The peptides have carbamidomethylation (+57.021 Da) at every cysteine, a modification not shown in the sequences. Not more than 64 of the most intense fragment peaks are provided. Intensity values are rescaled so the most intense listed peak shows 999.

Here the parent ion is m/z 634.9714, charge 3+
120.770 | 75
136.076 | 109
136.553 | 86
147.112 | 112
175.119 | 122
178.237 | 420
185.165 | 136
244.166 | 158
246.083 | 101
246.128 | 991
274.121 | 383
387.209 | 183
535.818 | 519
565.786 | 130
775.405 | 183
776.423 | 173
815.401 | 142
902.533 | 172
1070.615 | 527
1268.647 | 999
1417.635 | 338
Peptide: CILVGDDPASHTYVNNK, 90%
Modifications: only the fixed ones | Precursor mass error: -0.9 ppm | Share of listed intensity explained: 39% | Cleavages seen: 5 of 16 | From protein: methenyltetrahydrofolate cyclohydrolase (LOC113503426, A0A7E5WKH7) | Protein positions: 70-86
Marked peaks:
147.11 y1+
565.79 y10++
1417.64 y13+
815.40 y15++
274.12 b2+
387.21 b3+
246.13 a2+
136.08 immonium Y

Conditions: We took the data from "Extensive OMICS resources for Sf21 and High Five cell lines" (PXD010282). Species listed for the study: Spodoptera frugiperda and Trichoplusia ni. The sample: strain: High Five; material: cells; extract: tryptic peptides, high pH reversed-phase prefractionated; method: MaxQuant Andromeda peak list, HCD FTMS. The proteins underwent trypsin digestion. Peaks come from MaxQuant's processed lists, in which most multiply charged fragments are given as 1+.